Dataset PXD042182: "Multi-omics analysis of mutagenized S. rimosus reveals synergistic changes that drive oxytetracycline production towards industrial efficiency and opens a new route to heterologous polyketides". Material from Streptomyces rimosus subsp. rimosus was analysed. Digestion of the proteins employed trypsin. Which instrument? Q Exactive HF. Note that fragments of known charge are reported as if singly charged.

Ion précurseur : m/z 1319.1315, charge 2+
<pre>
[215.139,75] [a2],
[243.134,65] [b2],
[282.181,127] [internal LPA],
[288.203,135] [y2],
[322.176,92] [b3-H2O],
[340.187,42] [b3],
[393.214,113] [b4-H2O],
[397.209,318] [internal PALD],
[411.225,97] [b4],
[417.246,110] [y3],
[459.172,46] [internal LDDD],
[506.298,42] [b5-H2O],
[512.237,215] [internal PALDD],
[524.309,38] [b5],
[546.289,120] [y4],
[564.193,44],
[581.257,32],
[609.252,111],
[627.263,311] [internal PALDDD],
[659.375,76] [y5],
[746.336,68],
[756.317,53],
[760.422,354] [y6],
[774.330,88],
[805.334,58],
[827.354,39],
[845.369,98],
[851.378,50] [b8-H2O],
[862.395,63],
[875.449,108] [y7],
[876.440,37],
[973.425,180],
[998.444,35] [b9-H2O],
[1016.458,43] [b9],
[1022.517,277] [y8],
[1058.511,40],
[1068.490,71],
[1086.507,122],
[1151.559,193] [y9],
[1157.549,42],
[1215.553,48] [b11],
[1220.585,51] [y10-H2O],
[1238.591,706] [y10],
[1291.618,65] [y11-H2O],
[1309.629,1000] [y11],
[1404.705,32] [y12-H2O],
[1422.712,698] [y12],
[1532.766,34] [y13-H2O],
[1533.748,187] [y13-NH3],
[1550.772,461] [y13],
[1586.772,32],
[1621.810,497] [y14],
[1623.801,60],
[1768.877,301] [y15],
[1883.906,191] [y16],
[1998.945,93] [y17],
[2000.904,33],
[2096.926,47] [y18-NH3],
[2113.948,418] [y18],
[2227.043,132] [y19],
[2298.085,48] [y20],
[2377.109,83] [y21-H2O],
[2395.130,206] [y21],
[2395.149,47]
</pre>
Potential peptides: {"ELPALDDDFAQLASEFDTLEELR": "99%"}
Molecular formula: C116H177N27O43 | Precursor mass error: -0.3 ppm | Explained intensity: 86% | Protein's organism: Streptomyces rimosus | Measured neutral mass: 2636.248 Da